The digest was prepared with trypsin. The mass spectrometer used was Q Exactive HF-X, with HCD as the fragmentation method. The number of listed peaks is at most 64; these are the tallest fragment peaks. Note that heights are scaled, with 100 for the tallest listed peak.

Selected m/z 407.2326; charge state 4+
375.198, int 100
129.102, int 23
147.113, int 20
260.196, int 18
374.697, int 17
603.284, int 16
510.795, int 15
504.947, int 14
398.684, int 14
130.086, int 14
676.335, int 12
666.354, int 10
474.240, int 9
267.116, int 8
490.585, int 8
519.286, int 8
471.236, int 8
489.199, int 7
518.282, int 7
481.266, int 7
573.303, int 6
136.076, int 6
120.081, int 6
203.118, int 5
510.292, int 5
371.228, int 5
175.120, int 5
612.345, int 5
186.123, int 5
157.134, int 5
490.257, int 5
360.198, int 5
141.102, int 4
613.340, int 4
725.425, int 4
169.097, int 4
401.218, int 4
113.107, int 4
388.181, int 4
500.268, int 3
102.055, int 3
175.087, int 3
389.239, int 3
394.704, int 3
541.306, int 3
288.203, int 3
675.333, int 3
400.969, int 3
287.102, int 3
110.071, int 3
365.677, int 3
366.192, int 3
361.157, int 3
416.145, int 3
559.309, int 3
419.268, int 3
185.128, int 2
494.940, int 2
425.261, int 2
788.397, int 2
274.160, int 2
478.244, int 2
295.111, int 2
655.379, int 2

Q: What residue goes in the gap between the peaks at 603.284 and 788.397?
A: The observed gap, 185.113, agrees with the residue mass of lysine (K) with carbamidomethylation, 185.116.

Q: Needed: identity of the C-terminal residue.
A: Arginine, R.

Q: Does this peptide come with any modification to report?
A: Yes: carbamidomethylation on K9.

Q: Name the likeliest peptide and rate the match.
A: LAARLEALK[Carbamidomethyl]ENGGAR
Estimated probability: 90%

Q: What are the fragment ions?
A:
ion	m/z
imm(E)	102.055
a2	157.134
y1	175.120
b2	185.128
y4	360.198
y7²⁺	394.704
y5	474.240
y9-NH3²⁺	478.244
y13³⁺	481.266
y14³⁺	504.947
y6	603.284
b7	725.425
y7	788.397

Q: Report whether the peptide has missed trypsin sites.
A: 1 in total, after R4.